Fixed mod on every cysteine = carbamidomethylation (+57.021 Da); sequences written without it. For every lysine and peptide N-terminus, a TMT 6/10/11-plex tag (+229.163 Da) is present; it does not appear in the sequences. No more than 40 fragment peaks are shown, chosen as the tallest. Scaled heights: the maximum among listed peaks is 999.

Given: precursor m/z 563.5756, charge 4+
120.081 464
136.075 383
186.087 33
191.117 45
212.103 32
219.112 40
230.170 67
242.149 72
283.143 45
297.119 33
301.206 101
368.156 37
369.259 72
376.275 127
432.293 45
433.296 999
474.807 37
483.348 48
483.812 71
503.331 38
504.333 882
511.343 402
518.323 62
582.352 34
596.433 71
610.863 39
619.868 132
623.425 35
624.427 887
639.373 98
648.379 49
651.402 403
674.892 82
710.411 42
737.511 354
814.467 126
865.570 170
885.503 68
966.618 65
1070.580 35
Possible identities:
- APIILQTSQGGAAYFAGK (0.99)
Formula: C98[13C]8H169N23[15N]2O28
Monoisotopic mass: 2250.2778 Da
Precursor error: -2.0 ppm
Backbone bonds with an ion: 13 of 17
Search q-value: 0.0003
Source protein: Fructose-bisphosphate aldolase (CTHT_0050360, G0SD09)
Residues: 56-73
Species: Chaetomium thermophilum
Annotation:
120.081: imm(F)
136.075: imm(Y)
186.087: int(QG)
191.117: int(FA-CO)
219.112: int(FA)
230.170: whole tag
242.149: int(LQ)
301.206: b1
376.275: y1
433.296: y2
483.348: a3
504.333: y3
511.343: b3
596.433: a4
624.427: b4
651.402: y4
737.511: b5
814.467: y5
865.570: b6
885.503: y6
966.618: b7
1070.580: y9

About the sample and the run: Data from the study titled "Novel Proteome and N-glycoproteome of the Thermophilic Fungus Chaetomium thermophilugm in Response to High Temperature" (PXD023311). Source organism: Thermochaetoides thermophila. The digesting enzyme was trypsin. Setup: Q Exactive Plus, HCD.